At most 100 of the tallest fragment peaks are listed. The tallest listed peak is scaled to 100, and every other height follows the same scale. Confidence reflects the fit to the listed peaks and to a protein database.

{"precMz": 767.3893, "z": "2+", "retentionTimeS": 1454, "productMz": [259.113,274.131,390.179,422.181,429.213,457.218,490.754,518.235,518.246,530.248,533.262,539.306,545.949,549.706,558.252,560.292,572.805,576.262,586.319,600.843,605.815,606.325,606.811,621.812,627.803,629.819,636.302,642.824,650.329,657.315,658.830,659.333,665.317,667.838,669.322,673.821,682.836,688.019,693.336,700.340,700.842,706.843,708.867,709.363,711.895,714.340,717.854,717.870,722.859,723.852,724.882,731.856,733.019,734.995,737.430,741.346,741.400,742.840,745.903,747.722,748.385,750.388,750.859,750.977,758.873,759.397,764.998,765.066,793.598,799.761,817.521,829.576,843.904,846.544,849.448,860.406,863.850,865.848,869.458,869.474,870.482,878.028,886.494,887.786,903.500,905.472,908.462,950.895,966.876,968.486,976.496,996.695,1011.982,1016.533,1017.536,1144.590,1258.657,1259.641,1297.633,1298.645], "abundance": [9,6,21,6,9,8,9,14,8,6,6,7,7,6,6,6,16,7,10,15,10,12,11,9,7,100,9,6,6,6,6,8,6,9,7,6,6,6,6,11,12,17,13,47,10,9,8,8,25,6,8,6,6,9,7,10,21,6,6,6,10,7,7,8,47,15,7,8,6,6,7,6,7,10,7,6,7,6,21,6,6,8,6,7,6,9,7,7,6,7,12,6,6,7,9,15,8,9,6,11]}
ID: VHGYKGVQFQNWA [99%]
Modifications: none
Formula: C72H100N20O18
Calculated monoisotopic mass: 1532.7524 Da
Precursor error: +7.6 ppm
Matched intensity: 33%
Backbone bonds with an ion: 9 of 12
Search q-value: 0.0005
Neutral mass: 1532.764 Da
Assignments: 390.179 is y3, 518.235 is y4, 665.317 is y5, 1297.633 is y11, 717.854 is y12++, 457.218 is b4, 741.400 is b7, 869.458 is b8, 1016.533 is b9, 1144.590 is b10, 572.805 is b10++, 1258.657 is b11, 629.819 is b11++, 722.859 is b12++, 714.340 is b12-NH3++, 758.873 is precursor-NH3++, 1017.536 is b9 isotope

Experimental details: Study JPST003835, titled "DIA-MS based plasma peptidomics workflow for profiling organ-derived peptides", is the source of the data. Organism(s): Mus musculus. Recorded for this sample: material: liver; extract: endogenous peptide extract. Data were acquired on peptides that had not been treated with a protease. Which instrument? timsTOF HT.